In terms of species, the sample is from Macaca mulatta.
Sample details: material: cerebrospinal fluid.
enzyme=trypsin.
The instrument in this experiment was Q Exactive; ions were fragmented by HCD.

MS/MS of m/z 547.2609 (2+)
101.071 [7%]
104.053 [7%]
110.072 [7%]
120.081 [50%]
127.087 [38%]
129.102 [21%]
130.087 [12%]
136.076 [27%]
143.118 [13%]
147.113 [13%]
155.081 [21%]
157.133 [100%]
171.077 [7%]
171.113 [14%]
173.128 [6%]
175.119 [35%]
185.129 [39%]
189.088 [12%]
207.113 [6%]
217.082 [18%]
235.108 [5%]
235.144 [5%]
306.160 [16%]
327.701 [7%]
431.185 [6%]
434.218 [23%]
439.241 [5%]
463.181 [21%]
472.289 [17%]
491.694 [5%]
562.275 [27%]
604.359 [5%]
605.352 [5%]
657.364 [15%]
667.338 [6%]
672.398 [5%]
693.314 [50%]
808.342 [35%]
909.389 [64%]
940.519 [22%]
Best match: ALTDMQQMR [near certain, 99%]
Mods: none; Formula: C43H76N14O15S2; Theoretical neutral mass: 1092.5056 Da; Share of listed intensity explained: 54%; Observed mass: 1092.507 Da
Ions assigned: 175.12 y1 | 306.16 y2 | 434.22 y3 | 562.28 y4 | 693.31 y5 | 808.34 y6 | 909.39 y7 | 185.13 b2 | 157.13 a2 | 189.09 internal TD-CO | 217.08 internal TD | 101.07 immonium Q | 104.05 immonium M